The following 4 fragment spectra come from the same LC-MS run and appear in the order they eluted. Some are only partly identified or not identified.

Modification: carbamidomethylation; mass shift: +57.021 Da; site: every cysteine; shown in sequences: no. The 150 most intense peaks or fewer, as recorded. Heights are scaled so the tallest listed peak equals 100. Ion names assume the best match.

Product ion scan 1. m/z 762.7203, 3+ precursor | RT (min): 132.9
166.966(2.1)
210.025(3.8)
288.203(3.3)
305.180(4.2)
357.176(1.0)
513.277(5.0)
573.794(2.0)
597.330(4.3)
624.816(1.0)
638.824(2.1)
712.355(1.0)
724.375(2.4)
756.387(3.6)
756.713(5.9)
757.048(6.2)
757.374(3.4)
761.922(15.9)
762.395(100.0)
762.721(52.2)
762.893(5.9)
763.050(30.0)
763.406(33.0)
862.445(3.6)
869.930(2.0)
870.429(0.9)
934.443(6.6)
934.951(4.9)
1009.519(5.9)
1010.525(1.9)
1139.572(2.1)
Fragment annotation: 305.180 is y3 +SAK, 862.445 is y8, 1009.519 is y9 +F, 573.794 is y10²⁺ +H, 513.277 is b4, 724.375 is b6 +PN, 1139.572 is b10, 638.824 is b11²⁺ +H, 712.355 is b12²⁺ +F, 869.930 is b15²⁺ +SVE, 934.443 is b16²⁺ +E, 756.387 is precursor-H2O³⁺, 756.713 is precursor-NH3³⁺, 357.176 is int ENI, 757.048 is precursor-NH3³⁺ isotope, 870.429 is b15²⁺ isotope, 934.951 is b16²⁺ isotope, 1010.525 is y9 isotope
ID: RENIPNINSTHFSVEEISAK isolated at M+1
Conf.: fairly high
Lower-ranked matches: none
Mods: none
Formula: C98H157N29O34
Calculated monoisotopic mass: 2284.1448 Da
Residues whose order the peaks leave open: R1-I4, P5-N6, I7-T10, S13-E15, S18-K20

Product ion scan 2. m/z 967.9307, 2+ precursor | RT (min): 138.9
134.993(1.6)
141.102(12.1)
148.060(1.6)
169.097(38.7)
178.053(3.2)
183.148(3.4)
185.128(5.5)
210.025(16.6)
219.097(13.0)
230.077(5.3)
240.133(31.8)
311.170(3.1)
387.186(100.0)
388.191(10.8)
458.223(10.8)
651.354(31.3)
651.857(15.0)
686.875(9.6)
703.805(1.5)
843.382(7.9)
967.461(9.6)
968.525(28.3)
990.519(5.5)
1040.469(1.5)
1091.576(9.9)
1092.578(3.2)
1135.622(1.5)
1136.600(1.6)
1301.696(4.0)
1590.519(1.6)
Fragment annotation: none made
ID: unidentified

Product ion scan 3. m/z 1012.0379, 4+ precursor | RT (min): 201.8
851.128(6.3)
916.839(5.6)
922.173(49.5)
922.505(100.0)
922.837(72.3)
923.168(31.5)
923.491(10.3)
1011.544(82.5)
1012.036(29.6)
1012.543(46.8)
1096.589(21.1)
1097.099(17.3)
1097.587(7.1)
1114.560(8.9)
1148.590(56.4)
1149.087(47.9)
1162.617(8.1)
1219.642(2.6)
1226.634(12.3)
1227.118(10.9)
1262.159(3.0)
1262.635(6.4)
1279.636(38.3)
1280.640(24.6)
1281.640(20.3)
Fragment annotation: none made
ID: unknown

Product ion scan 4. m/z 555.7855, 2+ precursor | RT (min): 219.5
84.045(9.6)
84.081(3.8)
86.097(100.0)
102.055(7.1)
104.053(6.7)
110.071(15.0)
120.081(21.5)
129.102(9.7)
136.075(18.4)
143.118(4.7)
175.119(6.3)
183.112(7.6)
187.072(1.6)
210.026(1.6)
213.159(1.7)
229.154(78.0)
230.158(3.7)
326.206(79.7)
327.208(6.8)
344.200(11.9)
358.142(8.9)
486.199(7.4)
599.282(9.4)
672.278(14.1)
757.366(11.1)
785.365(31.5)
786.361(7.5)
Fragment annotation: 229.154 is y2 +PL, 326.206 is y3 +P, 672.278 is b5, 785.365 is b6 +L, 757.366 is a6, 358.142 is int PME, 486.199 is int PMEQ, 599.282 is int PMEQL, 84.045 is imm. E-H2O, 86.097 is imm. L/I, 102.055 is imm. E, 104.053 is imm. M, 230.158 is y2 isotope, 327.208 is y3 isotope
ID: WPMEQLPPL
Conf.: low
Lower-ranked matches: WPMEQLPPI (very low)
Leucine and isoleucine cannot be told apart here.

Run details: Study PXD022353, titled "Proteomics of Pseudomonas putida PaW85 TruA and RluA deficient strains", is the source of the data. The sample derives from Pseudomonas putida KT2440. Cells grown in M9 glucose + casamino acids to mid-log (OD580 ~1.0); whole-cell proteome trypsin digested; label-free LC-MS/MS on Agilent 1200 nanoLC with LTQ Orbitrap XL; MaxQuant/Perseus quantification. Conditions of this sample: strain: PaW85 (KT2440 isogenic); material: whole cells; genotype: wild type; medium: M9 glucose + casamino acids; time: mid-log phase. Digestion: trypsin. Recorded on LTQ Orbitrap XL.